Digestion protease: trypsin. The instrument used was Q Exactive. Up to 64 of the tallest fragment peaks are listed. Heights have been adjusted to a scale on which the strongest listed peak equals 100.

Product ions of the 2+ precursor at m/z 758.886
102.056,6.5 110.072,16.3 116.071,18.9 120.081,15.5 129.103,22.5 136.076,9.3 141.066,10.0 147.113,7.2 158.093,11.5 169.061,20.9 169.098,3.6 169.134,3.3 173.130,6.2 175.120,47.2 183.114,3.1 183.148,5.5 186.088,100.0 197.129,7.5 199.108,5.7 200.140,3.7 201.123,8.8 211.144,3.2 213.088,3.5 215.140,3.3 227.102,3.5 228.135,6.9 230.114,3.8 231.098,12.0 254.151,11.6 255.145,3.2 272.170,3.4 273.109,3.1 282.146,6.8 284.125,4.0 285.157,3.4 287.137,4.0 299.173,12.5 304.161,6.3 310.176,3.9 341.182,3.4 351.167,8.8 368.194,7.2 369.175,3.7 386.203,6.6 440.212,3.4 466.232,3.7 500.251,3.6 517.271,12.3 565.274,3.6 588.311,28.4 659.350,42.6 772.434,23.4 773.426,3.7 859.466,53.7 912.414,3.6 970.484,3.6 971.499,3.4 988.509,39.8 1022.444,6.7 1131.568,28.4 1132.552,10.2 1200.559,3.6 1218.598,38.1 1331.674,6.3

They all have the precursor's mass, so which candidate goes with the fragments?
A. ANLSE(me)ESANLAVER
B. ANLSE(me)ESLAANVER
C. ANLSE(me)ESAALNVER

B

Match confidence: 90%
What each peak is: 102.056 Imm-E | 158.093 a2 | 169.061 b2-NH3 | 173.130 internal LS-CO | 175.120 y1 | 183.114 internal LS-H2O | 186.088 b2 | 200.140 internal NL-CO | 201.123 internal LS | 213.088 internal SE(me)-H2O | 228.135 internal NL | 231.098 internal SE(me) | 273.109 internal E(me)E | 282.146 b3-NH3 | 285.157 internal ANV | 287.137 y2-NH3 | 299.173 b3 | 304.161 y2 | 368.194 b4-H2O | 369.175 b4-NH3 | 386.203 b4 | 500.251 y4-NH3 | 517.271 y4 | 588.311 y5 | 659.350 y6 | 772.434 y7 | 859.466 y8 | 988.509 y9 | 1131.568 y10 | 1218.598 y11 | 1331.674 y12